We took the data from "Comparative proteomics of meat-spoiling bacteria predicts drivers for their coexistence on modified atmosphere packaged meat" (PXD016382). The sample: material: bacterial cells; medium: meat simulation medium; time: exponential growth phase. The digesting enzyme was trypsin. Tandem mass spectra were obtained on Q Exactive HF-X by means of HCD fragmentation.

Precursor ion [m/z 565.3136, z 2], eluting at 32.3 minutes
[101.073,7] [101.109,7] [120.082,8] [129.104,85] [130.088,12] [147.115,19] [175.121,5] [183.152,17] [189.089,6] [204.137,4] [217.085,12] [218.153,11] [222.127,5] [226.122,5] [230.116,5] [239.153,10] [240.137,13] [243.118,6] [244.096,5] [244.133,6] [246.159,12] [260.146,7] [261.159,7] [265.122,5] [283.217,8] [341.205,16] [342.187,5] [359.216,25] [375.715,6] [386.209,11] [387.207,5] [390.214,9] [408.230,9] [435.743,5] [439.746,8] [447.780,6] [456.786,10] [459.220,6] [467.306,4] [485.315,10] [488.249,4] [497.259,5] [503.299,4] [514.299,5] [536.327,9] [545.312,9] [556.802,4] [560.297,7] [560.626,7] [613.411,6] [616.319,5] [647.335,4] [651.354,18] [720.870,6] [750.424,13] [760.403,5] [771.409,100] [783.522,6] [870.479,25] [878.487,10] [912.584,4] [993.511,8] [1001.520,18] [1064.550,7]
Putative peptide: KMVPEGIEAR
Probability: 0.99
Calculated mass: 1128.5961 Da
Precursor mass error: +14.6 ppm
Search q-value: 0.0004
Residues whose order the peaks leave open: P4-E5, G6-E8
Annotated peaks: 101.11 -> a1 | 175.12 -> y1 | 243.12 -> b2-NH3 | 246.16 -> y2 | 260.15 -> b2 | 341.21 -> b3-H2O | 342.19 -> b3-NH3 | 359.22 -> b3 | 386.21 -> y7++ | 435.74 -> y8++ | 545.31 -> y5 | 556.80 -> prec-NH3++ | 771.41 -> y7 | 870.48 -> y8 | 1001.52 -> y9
Likely co-fragmented peptide: QKFTQADGAVDKFNK, 3+, precursor 566.30. Ions: 147.12 -> y1 | 261.16 -> y2 | 408.23 -> y3 | 536.33 -> y4 | 651.35 -> y5 | 750.42 -> y6 | 878.49 -> y8 | 993.51 -> y9 | 1064.55 -> y10